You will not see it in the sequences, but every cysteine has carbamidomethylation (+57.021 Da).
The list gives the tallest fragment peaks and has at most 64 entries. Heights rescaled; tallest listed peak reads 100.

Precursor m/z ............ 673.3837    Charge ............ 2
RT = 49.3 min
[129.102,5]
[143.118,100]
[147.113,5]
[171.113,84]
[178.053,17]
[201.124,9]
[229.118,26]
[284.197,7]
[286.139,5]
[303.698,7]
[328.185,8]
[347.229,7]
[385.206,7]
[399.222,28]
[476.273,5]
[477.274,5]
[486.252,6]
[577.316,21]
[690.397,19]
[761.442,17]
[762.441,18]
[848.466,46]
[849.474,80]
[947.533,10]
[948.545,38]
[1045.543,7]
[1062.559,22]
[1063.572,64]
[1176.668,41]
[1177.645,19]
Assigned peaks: 147.113 [y1+ +K]; 347.229 [y3+ +SI]; 476.273 [y4+ +E]; 577.316 [y5+ +T]; 690.397 [y6+ +L]; 761.442 [y7+ +A]; 848.466 [y8+ +S]; 947.533 [y9+ +V]; 1062.559 [y10+ +D]; 171.113 [b2+ +AV]; 284.197 [b3+ +I]; 399.222 [b4+ +D]; 129.102 [y1-H2O+]; 1045.543 [y10-NH3+]; 143.118 [a2+]; 201.124 [int. SI]; 229.118 [int. ID]; 328.185 [int. VID]
What it could be: {"AVIDVSALTESIK": 0.99}
Formula: C59H104N14O21
Calculated monoisotopic mass: 1344.7500 Da
Matched intensity: 58%
Taxon: Amycolatopsis mediterranei
Measured neutral mass: 1344.753 Da

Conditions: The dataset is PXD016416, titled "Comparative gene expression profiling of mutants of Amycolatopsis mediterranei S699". The sample originates from Amycolatopsis mediterranei S699. Experimental condition: material: cells. Enzymatic digestion was performed using trypsin. The spectra were recorded on Q Exactive.